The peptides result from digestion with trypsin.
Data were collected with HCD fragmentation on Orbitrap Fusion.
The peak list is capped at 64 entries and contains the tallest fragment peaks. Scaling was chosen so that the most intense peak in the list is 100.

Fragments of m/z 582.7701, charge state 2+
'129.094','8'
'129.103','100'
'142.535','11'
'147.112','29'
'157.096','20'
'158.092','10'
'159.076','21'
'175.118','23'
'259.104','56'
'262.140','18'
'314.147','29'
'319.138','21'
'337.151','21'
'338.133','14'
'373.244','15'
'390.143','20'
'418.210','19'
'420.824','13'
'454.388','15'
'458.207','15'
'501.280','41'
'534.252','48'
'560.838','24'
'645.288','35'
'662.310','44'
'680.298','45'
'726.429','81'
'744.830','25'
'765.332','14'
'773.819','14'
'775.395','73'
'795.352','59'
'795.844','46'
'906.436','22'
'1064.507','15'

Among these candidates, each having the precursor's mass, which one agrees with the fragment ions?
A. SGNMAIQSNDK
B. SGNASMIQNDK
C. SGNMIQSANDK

Which one? C, SGNMIQSANDK.

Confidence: 99%
Peak identities:
ion	m/z
y(1)-H2O	129.103
y(1)	147.112
b(3)	259.104
y(2)	262.140
b(4)	390.143
y(5)	534.252
y(6)-NH3	645.288
y(6)	662.310
y(7)	775.395
y(8)	906.436